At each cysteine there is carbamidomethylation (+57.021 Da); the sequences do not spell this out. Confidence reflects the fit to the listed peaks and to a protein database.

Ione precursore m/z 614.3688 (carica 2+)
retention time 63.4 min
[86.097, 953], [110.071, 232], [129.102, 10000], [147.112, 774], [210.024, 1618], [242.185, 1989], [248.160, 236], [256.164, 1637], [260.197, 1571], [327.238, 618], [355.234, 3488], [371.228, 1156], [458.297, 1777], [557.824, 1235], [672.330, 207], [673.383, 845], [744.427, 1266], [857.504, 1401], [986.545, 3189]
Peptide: LKELASQPLTK
Confidence: 99%
Modifications: none
Intensity explained: 73%
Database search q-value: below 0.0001
Protein: Lipoprotein (PP_1325, Q88N87)
Observed mass: 1226.723 Da
Order taken from the database: S6-Q7, P8-L9
Explained peaks:
ion	m/z
imm. L/I	86.097
y1-18	129.102
y1	147.112
b2	242.185
y2	248.160
b3	371.228
y4	458.297
y10^2	557.824
y6	673.383
y7	744.427
y8	857.504
y9	986.545

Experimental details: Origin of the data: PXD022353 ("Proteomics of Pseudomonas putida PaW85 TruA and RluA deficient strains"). The sample under study is from Pseudomonas putida KT2440. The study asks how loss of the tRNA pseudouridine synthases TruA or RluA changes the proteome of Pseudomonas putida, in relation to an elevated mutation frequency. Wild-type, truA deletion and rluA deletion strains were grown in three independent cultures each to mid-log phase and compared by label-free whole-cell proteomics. The sample: strain: PaW85 (KT2440 isogenic); material: whole cells; genotype: truA deletion; medium: M9 glucose + casamino acids; time: mid-log phase. Protease for the digest: trypsin. The spectra were recorded on LTQ Orbitrap XL.